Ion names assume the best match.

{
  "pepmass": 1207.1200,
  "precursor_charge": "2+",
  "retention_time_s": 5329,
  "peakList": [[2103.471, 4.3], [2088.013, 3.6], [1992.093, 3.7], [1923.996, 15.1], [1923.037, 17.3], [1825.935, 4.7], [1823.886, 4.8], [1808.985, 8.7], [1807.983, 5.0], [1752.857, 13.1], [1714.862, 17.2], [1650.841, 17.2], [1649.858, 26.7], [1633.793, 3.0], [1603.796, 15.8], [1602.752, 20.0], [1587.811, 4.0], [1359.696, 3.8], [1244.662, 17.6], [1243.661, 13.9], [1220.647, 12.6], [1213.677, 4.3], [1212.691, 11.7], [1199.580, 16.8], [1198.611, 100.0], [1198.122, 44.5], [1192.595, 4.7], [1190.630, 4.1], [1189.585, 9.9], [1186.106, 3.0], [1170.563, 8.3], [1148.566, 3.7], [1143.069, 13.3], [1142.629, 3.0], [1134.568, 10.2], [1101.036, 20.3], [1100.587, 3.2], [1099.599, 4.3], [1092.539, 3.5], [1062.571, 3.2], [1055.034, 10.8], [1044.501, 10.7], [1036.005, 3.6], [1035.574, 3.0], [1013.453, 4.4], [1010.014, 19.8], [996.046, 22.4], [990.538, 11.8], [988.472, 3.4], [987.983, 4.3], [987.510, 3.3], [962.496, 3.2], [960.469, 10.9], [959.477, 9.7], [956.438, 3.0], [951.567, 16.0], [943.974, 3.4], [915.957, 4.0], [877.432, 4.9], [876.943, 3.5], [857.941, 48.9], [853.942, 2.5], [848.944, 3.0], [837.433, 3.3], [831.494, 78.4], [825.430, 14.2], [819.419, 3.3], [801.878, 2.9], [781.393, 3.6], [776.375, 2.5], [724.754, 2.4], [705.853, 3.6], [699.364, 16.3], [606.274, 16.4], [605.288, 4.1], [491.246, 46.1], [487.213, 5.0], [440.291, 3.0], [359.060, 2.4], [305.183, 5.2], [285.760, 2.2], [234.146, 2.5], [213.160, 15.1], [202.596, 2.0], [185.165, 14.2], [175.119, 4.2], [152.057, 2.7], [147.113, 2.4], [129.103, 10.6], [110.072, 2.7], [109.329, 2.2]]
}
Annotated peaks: y1 = 147.113, y2 = 234.146, y3 = 305.183, y5 = 491.246, y6 = 606.274, y8 = 776.375, y10 = 960.469, y12 = 1244.662, y13 = 1359.696, y15 = 1587.811, y19^2+ = 943.974, y21 = 2088.013, y21^2+ = 1044.501, y22^2+ = 1101.036, b2 = 213.160, b4 = 440.291, b16^2+ = 819.419, b18 = 1807.983, b21^2+ = 1055.034, y1-H2O = 129.103, y21-NH3^2+ = 1036.005, y22-NH3^2+ = 1092.539, a2 = 185.165, parent-H2O^2+ = 1198.122, parent-NH3^2+ = 1198.611, b18 isotope = 1808.985
Suggested sequence: LVINSGNGAVEDRKPSGLN[Deamidated]GEASK 0.70; or LVINSGN[Deamidated]GAVEDRKPSGLNGEASK 0.25
Positional isomers that this scan does not fully resolve.
Protein match: CD44 antigen (CD44, P16070)
Position in protein: 682-705
Taxon: Homo sapiens
Measured neutral mass: 2412.225 Da

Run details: Sample organism: Homo sapiens. Sample conditions: material: cells; extract: HLA class I bound peptides (immunoprecipitation); fraction: SCX fraction 2. Tandem mass spectra were obtained by HCD.